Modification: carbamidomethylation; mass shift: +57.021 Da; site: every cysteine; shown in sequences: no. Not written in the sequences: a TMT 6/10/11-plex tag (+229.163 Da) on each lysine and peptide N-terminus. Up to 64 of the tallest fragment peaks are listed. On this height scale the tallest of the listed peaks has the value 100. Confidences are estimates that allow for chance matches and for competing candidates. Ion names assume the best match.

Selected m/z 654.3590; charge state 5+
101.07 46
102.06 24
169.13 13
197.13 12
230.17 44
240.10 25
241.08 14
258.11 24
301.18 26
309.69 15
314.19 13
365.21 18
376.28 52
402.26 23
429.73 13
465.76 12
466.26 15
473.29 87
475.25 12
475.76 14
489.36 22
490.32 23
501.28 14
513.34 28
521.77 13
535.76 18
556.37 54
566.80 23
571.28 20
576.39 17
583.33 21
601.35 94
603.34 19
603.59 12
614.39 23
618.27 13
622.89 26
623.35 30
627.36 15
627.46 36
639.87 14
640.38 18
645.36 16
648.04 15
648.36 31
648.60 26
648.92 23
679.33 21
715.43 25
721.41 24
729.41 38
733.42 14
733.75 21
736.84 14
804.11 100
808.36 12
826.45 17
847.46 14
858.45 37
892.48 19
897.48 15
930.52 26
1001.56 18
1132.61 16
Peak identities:
376.28: y1+ +K
513.34: y2+ +H
614.39: y3+ +T
715.43: y4+ +T
930.52: y6+ +SQ
465.76: y6++
1001.56: y7+ +A
501.28: y7++
1132.61: y8+ +M
566.80: y8++
623.35: y9++ +I
721.41: y11++ +PV
892.48: y15++
733.42: y17+++ +GK
804.11: y19+++ +PD
402.26: b2+ +AT
473.29: b3+ +A
601.35: b4+ +Q
729.41: b5+ +Q
858.45: b6+ +E
169.13: int PV-CO
197.13: int PV
240.10: int QE-H2O
258.11: int QE
101.07: Q immonium
102.06: E immonium
230.17: intact tag
733.75: y17+++ iso1
Likeliest peptide: ATAQQEPDGKPASSPVIMASQTTHK (almost certain, 99%)
Formula: C132[13C]12H238N35[15N]3O45S; Calculated monoisotopic mass: 3266.7538 Da; Explained intensity: 57%; Bond coverage: 16 of 24; Taxon: Rattus norvegicus; Order not shown by the fragments: A1-T2, P7-D8, G9-K10, P11-S14, P15-V16, S20-Q21

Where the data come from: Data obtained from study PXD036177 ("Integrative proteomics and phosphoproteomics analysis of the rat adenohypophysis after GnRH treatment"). The sample material stems from Rattus norvegicus. Sample details: material: adenohypophysis; multiplexed conditions: negative control and GnRH (gonadorelin) treated. The peptides come from proteins digested with trypsin. Instrument: Q Exactive HF, HCD.